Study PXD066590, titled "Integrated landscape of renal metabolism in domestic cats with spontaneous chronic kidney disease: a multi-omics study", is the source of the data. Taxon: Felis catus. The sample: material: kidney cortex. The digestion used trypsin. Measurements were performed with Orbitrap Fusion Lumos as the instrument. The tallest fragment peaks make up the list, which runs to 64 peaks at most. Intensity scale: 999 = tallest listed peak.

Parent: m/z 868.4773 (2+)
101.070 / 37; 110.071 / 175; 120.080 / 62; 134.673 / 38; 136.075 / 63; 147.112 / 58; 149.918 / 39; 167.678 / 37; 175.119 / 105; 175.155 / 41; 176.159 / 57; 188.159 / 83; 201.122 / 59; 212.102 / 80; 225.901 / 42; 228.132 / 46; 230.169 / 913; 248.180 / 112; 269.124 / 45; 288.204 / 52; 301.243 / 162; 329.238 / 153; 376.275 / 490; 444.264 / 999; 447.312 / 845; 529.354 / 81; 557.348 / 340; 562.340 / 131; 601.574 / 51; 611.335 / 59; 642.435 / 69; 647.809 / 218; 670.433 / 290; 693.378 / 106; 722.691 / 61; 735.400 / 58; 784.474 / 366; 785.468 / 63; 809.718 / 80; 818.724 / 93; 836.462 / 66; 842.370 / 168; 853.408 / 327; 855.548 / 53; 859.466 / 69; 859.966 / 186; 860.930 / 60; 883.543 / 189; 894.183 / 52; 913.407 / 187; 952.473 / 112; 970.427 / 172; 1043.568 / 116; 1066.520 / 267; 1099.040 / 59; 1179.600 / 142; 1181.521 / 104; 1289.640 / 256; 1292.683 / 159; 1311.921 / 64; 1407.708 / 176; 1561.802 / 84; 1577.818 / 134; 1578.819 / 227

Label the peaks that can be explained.
b2 444.264, cleaved tag 230.169, y2 447.312, y1 376.275, b5 784.474, b3 557.348, y5 853.408, b4 670.433, y7 1066.520, b9 1289.640, b6 883.543, p-NH3²⁺ 859.966, y10 1407.708, a1 301.243, y9 1292.683, b1 329.238, y8 1179.600, y3 562.340, b7 1043.568, y6 952.473, y4 693.378, a3 529.354, p-H2O²⁺ 859.466, a4 642.435, a6 855.548, internal LN 228.132

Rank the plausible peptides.
[TMT6plex]-VDLLNVC[Carbamidomethyl]MDAK[TMT6plex] - confident

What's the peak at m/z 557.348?
m/z 557.348 = b3; the first 3 residues (VDL), charge 1+.